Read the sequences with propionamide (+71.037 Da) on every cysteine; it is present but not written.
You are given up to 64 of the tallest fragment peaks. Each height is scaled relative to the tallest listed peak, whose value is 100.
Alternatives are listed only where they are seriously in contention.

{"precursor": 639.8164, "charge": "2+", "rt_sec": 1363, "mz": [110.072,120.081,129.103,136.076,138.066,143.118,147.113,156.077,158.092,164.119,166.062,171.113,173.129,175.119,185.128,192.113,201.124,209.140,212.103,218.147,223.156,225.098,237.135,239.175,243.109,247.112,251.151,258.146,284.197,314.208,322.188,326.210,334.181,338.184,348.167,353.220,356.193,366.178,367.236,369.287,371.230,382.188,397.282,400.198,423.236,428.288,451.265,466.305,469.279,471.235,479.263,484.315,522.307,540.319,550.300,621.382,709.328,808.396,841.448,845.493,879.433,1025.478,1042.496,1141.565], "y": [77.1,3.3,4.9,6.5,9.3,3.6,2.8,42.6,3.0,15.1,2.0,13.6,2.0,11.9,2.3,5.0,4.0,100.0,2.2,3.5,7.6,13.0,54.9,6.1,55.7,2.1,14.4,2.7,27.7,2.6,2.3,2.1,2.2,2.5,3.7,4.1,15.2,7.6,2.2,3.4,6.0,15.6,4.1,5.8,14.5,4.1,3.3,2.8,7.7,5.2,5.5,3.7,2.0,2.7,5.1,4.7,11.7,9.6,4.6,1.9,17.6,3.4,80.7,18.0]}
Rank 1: HVYAVGNDTFR
Conf.: 0.99
Modifications: none; Formula: C57H83N17O17; Monoisotopic mass: 1277.6153 Da; Precursor error: +2.3 ppm; Explained intensity: 58%; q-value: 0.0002; Precursor neutral mass: 1277.618 Da
Peak labels:
- a2, 209.14
- y9, 1042.50
- imm. H, 110.07
- b2, 237.14
- y10, 1141.57
- y8, 879.43
- b3-H2O, 382.19
- y3, 423.24
- internal AV, 171.11
- y1, 175.12
- y6, 709.33
- y7, 808.40
- imm. Y, 136.08
- b3, 400.20
- b4, 471.24
- internal AV-CO, 143.12
- y9-NH3, 1025.48
- imm. F, 120.08
- y1-NH3, 158.09
- y2, 322.19

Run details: Peptides were produced with trypsin as the protease. Spectra from Q Exactive.